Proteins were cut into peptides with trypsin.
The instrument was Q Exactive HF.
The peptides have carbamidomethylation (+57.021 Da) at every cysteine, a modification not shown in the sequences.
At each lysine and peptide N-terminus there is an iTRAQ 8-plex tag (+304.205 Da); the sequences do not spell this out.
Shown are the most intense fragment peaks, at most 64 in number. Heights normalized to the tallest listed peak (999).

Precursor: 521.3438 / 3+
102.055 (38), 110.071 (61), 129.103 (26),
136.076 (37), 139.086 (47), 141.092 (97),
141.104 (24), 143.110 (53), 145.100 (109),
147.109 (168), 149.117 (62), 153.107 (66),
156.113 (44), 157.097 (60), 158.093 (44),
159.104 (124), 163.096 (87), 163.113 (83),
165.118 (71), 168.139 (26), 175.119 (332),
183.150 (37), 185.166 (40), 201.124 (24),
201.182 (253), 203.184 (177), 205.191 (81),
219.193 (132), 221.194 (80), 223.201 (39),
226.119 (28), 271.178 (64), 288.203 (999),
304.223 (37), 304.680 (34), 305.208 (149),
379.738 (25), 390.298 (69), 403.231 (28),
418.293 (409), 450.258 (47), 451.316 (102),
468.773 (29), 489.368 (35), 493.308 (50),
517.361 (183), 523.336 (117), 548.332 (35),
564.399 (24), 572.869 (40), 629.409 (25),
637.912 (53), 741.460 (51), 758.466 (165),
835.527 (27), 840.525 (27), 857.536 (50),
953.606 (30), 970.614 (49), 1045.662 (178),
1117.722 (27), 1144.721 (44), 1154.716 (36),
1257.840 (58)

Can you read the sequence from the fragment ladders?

The precursor has m/z 521.3438 and charge 3+, which gives a neutral mass of 1561.010 Da.

In the y series, reading runs from the C-terminus and begins at water plus a proton (19.018):
y1 175.119: +156.101 = R
y2 288.203: +113.084 = L/I
y3 403.231: +115.028 = D
y4 835.527: +432.296 = K(+304.21)
y6 1045.662: +210.135 = a gap consistent with L/I + P
y7 1144.721: +99.059 = V
Last y ion to MH+: 417.30 = L/I with the terminal +304.21

Reading from the N-terminal end, the b series starts at a proton (1.007):
b1 418.293: +417.286 = L/I with the terminal +304.21
b2 517.361: +99.068 = V

Sequence with mass gaps: LV(210.135 Da)KDLR. L is written for L/I.

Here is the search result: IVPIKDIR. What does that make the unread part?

210.135 Da is PI, whose residues add up to 210.137.
Peptide mass: 1561.018 Da (calculated).

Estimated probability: 99%
Peak assignments: 288.203 y2; 418.293 b1; 175.119 y1; 517.361 b2; 1045.662 y6; 758.466 internal PIKD; 523.336 y6++; 390.298 a1; 271.178 y2-NH3; 637.912 b6++; 158.093 y1-NH3; 1144.721 y7; 572.869 y7++; 548.332 internal KD; 489.368 a2; 403.231 y3; 835.527 y4; 629.409 b6-NH3++